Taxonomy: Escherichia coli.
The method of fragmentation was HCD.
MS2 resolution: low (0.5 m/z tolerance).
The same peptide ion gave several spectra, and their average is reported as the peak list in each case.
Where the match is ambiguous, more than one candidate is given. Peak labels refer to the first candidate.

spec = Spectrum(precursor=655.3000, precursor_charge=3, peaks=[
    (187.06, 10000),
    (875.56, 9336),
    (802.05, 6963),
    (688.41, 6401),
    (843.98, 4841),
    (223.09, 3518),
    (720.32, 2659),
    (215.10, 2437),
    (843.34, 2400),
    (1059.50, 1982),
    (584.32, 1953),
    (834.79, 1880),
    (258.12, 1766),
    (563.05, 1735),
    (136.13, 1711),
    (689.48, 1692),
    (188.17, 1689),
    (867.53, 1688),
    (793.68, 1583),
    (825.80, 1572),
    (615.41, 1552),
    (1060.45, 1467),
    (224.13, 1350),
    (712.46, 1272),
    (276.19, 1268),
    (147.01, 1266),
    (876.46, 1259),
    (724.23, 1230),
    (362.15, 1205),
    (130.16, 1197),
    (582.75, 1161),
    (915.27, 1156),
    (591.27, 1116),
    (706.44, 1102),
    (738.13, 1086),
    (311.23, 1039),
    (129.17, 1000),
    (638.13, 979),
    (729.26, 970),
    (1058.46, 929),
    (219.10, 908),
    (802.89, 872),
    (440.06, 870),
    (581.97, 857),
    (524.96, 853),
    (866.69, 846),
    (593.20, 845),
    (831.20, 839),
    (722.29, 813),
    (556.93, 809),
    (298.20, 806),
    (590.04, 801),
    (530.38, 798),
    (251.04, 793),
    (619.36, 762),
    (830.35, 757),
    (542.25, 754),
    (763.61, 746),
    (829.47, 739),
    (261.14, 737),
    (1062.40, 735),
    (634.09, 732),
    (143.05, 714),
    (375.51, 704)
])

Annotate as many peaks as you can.
147.01 = y1; 276.19 = y2; 591.27 = y5; 688.41 = y6; 582.75 = y10²⁺; 720.32 = y12²⁺; 802.05 = y13²⁺; 875.56 = y14²⁺; 215.10 = b2; 362.15 = b3; 915.27 = b7; 129.17 = y1-H2O; 130.16 = y1-NH3; 258.12 = y2-H2O; 187.06 = a2; 136.13 = Imm-Y; 689.48 = y6 iso1

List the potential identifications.
#1 TLM[Oxidation]YEFNHSHPSEVEK [confident, 99%]

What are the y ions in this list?
y1, y2, y5, y6, y10, y12, y13 and y14.

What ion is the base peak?
m/z 187.06, ion a2, the first 2 residues (TL), charge 1+, minus CO.

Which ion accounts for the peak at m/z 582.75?
The ion observed at m/z 582.75 is y10²⁺. It represents the last 10 residues (NHSHPSEVEK), charge 2+.

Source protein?
Galactoside O-acetyltransferase (lacA, P07464), residues 31 to 46.